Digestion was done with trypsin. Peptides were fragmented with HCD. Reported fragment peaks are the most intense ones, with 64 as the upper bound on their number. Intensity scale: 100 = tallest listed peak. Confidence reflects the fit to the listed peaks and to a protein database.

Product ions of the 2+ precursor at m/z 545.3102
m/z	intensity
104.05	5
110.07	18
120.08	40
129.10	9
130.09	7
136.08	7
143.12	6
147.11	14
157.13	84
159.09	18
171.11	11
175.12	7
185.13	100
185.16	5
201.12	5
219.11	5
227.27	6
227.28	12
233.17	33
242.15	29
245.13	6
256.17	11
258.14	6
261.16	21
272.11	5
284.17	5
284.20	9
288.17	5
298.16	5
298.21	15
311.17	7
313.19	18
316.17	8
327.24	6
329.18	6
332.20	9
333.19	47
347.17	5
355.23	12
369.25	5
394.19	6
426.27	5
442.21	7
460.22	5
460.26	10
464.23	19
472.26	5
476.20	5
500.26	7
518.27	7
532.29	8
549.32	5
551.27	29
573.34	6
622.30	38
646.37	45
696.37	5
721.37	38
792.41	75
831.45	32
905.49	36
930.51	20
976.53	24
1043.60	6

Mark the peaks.
104.05: imm. M
129.10: y1-H2O+
130.09: y1-NH3+
143.12: internal AV-CO
147.11: y1+
157.13: a2+
159.09: imm. W
171.11: internal AV
185.13: b2+
242.15: internal AVA
256.17: internal AIA
258.14: internal VAS
284.20: internal IAV
298.21: b3+
316.17: y2-NH3+
329.18: internal AVAS
333.19: y2+
355.23: internal AIAV
369.25: b4+
464.23: y3+
476.20: internal ASMW
551.27: y4+
622.30: y5+
721.37: y6+
792.41: y7+
905.49: y8+
976.53: y9+

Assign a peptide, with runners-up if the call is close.
IAIAVASMWK 0.99

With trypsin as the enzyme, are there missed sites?
There are none.

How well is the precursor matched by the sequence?
Compared with the calculated m/z (545.3099), the error amounts to +0.6 ppm.

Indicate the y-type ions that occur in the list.
y1, y2, y3, y4, y5, y6, y7, y8 and y9.

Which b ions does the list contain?
b2, b3 and b4.